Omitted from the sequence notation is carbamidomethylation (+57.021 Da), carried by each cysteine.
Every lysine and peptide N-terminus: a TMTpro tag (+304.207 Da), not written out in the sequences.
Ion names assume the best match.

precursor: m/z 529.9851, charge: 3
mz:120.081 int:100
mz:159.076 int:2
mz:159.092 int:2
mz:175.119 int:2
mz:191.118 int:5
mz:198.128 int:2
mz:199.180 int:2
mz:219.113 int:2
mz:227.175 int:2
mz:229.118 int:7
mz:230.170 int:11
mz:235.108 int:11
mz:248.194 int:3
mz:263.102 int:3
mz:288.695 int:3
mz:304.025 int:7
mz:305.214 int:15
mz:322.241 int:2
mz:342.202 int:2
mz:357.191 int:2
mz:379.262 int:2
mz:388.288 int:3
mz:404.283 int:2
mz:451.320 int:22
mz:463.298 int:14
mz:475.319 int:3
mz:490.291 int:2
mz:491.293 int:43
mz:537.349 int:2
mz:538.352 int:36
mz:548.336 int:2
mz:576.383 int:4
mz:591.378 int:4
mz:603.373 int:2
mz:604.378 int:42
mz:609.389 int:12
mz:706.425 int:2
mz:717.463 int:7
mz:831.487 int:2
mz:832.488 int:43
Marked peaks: imm(F) (120.081), internal AS (159.076), imm(W) (159.092), internal FA-CO (191.118), internal LL-CO (199.180), internal FA (219.113), internal LL (227.175), internal LD (229.118), internal DF-CO (235.108), internal DF (263.102), whole tag (305.214), internal LLD (342.202), y1+ (451.320), a1+ (463.298), b1+ (491.293), y2+ (538.352), a2+ (576.383), y3-H2O+ (591.378), b2+ (604.378), y3+ (609.389), b3+ (717.463), b4+ (832.488)
Candidate sequences:
  WLLDFASK (very high, 99%)
Precursor mass error: +1.1 ppm
Intensity explained: 88%
Cleavages seen: 7 of 7
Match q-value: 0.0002
Protein: Long-chain-fatty-acid--CoA ligase 1 (Acsl1, P18163)

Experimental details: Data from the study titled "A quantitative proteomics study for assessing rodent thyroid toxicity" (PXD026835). The sample was prepared from Rattus norvegicus. Recorded for this sample: strain: Wistar (RjHan:WI), male; material: liver; fraction: 1. Digestion of the proteins employed trypsin. The spectra come from Q Exactive HF, and fragmentation was by HCD.